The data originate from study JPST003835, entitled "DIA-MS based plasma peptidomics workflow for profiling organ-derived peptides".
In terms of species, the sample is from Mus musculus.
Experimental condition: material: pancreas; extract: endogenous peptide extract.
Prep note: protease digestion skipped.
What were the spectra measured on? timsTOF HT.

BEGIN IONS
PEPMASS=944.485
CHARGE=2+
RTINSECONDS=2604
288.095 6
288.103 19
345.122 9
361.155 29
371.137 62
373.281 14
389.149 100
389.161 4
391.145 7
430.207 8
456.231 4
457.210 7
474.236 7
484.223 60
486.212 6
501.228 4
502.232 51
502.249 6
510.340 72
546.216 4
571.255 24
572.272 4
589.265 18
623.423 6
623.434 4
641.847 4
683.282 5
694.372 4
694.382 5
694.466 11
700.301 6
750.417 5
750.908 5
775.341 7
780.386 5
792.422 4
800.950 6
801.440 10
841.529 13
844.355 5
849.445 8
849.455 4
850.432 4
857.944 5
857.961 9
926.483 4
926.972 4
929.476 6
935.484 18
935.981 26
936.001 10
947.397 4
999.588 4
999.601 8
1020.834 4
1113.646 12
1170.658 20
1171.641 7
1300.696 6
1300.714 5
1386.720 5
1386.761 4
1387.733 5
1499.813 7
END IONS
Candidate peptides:
  [+42.0106]-MNTLSEGNGTFAIHLLK (confidence 0.99)
Mods: acetylation on the N-terminus
Monoisotopic mass: 1886.9560 Da
Matched intensity: 77%
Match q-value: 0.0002
Identified fragments: b2 = 288.103, a3 = 361.155, b3-H2O = 371.137, y3 = 373.281, b3 = 389.149, a4 = 474.236, b4-H2O = 484.223, b4 = 502.232, y4 = 510.340, b5-H2O = 571.255, b5 = 589.265, y5 = 623.423, y12-NH3 2+ = 641.847, y6 = 694.466, b6-H2O = 700.301, y14 2+ = 750.417, b7 = 775.341, y15-NH3 2+ = 792.422, y15 2+ = 800.950, y7 = 841.529, y16-NH3 2+ = 849.445, y16 2+ = 857.961, precursor-H2O 2+ = 935.484, precursor-NH3 2+ = 935.981, y9 = 999.601, y10 = 1113.646, y11 = 1170.658, y13 = 1386.720, y13 iso1 = 1387.733, y14 = 1499.813